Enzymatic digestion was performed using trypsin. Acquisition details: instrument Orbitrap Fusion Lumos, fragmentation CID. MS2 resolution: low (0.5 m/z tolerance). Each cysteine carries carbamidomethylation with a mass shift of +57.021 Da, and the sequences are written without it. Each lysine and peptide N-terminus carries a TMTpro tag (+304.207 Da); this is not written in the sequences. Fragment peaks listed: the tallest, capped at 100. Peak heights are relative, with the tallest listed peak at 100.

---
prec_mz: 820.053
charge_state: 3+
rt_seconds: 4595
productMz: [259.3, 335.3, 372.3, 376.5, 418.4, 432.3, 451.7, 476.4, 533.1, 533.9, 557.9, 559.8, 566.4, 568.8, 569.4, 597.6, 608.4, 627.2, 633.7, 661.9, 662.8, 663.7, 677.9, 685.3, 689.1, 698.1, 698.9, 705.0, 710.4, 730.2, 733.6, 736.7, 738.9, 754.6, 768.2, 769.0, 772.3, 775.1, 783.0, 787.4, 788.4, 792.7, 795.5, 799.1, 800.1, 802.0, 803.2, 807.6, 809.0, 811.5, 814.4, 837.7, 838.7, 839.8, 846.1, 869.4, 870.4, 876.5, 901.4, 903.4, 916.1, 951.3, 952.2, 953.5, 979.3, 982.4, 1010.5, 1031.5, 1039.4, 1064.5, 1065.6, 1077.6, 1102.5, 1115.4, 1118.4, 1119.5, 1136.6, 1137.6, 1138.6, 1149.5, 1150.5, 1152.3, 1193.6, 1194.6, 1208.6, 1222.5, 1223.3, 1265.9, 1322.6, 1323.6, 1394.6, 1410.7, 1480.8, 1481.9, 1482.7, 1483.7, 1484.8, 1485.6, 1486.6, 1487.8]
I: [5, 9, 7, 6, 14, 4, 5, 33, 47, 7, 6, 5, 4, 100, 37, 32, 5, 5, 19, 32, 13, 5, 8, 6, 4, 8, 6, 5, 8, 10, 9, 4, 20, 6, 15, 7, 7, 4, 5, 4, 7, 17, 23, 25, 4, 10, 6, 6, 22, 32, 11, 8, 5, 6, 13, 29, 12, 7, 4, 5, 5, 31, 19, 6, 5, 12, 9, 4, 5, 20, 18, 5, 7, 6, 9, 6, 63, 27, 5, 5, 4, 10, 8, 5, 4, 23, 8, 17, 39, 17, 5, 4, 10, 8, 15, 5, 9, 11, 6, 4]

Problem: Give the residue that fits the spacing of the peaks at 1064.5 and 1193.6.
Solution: Spacing 129.1 -> glutamate (E), residue mass 129.0.

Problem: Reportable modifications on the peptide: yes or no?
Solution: Yes. To be listed: oxidation on M2.

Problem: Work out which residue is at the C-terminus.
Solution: That is arginine (R).

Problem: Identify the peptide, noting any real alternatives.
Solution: QM(+15.99)EELIEEPGLTCCICR
Match probability: 99%

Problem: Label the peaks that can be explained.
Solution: {"568.8": "y9++", "1136.6": "y9", "533.1": "b6++", "1322.6": "b8", "476.4": "b5++", "597.6": "b7++", "661.9": "b8++", "951.3": "b5", "869.4": "y6", "1137.6": "y9 M+1", "795.5": "b11++", "738.9": "b10++", "1064.5": "b6", "952.2": "b5 M+1", "633.7": "y10++", "1323.6": "b8 M+1", "768.2": "y5", "846.1": "b12++", "870.4": "y6 M+1", "982.4": "y7", "814.4": "parent-H2O+++", "802.0": "y13-H2O++", "335.3": "y2", "698.1": "y11++", "710.4": "b9++", "1193.6": "b7", "769.0": "y5 M+1", "754.6": "y12++", "1194.6": "b7 M+1", "1039.4": "y8", "1394.6": "y11", "608.4": "y4"}